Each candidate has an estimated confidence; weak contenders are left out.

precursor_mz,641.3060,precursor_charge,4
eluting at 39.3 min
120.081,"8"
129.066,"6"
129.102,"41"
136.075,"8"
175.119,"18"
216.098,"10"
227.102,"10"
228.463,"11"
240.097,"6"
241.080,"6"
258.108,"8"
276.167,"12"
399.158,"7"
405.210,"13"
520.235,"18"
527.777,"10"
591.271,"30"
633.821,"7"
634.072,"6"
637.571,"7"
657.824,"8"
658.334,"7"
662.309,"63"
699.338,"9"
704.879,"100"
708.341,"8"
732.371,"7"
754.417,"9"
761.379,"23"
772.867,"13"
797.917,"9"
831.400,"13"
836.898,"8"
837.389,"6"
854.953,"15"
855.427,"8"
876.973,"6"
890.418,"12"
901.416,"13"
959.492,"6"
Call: KQVCGDSIKPEETEQEVAADETR
Chance of being right: 99%
Modified residues: none | Elemental formula: C104H172N30O43S | Calculated monoisotopic mass: 2561.1915 Da | Precursor error: +1.3 ppm | Intensity explained: 51% | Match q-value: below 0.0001 | Species: Homo sapiens | Observed mass: 2561.195 Da | Order taken from the database: K1-I8, P10-E12
Ions assigned:
y1	175.119
y2	276.167
y3	405.210
y4	520.235
y5	591.271
y6	662.309
y7	761.379
y8	890.418
b8	831.400
b9	959.492
b12^2	657.824
b13^2	708.341
b14^2	772.867
b15^2	836.898
b16^2	901.416
b2-H2O^2	120.081
b13-H2O^2	699.338
PE internal	227.102
EQ-H2O internal	240.097
EQ internal	258.108

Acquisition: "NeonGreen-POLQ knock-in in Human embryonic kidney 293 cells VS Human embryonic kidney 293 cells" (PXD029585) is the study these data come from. Biological source: Homo sapiens. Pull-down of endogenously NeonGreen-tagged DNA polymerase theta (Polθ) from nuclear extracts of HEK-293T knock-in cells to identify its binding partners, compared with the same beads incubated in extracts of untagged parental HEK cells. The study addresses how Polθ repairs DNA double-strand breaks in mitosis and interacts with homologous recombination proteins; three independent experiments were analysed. Conditions of this sample: strain: HEK-293T; material: nuclear extract; extract: mNeonGreen-Trap immunoprecipitation. Digested with trypsin. MS2 spectra: HCD, acquired on Orbitrap Exploris 480.